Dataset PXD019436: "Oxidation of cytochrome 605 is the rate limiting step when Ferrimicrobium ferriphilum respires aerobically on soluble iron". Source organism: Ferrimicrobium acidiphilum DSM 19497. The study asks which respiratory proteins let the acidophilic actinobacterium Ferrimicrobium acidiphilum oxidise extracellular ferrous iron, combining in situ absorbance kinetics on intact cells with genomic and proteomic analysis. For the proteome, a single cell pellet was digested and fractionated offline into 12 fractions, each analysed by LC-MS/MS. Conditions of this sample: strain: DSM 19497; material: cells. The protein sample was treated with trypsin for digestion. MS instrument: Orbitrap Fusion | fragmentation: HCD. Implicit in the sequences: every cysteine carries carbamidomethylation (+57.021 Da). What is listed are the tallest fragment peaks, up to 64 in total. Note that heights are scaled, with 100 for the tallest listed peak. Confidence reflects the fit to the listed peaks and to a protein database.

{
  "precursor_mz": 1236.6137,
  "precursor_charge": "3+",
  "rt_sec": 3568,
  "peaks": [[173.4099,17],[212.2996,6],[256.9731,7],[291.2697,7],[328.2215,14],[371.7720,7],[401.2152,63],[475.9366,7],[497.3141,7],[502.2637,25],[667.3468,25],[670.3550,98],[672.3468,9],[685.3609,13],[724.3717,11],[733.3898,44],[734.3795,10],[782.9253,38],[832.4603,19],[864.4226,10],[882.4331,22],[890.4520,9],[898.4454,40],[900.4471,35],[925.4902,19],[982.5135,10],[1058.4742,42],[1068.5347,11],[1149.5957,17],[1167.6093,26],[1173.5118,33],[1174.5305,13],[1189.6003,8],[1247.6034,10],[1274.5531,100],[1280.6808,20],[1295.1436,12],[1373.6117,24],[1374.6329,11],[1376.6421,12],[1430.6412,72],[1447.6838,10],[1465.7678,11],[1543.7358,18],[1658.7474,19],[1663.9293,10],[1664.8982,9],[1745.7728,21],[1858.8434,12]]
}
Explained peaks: 401.2152 y_3 +PER | 502.2637 y_4 +T | 670.3550 y_6 +PA | 898.4454 y_8 +PM | 1058.4742 y_9 +C | 1173.5118 y_10 +D | 1274.5531 y_11 +T | 1373.6117 y_12 +V | 1430.6412 y_13 +G | 1543.7358 y_14 +L | 1658.7474 y_15 +D | 1745.7728 y_16 +S | 1858.8434 y_17 +L | 685.3609 b_8 | 900.4471 b_11 +GSA | 1068.5347 b_13 +PA | 1167.6093 b_14 +V | 1280.6808 b_15 +I | 1465.7678 b_17 +NA | 1663.9293 b_19 +VV | 667.3468 b_8-H2O | 724.3717 b_9-H2O | 882.4331 b_11-H2O | 1149.5957 b_14-H2O
Matches:
- GVGEAGTIGSAPAVINAVVDALSDLGVTDCPMPATPER (0.99)
Molecular formula: C157H259N43O56S2 | Precursor error: +0.3 ppm | Cleavages seen: 20 of 37 | Protein match: Carbon monoxide dehydrogenase large chain (cutL1, A0A0D8FW69) | Residues: 744-781 | Taxon: Ferrimicrobium acidiphilum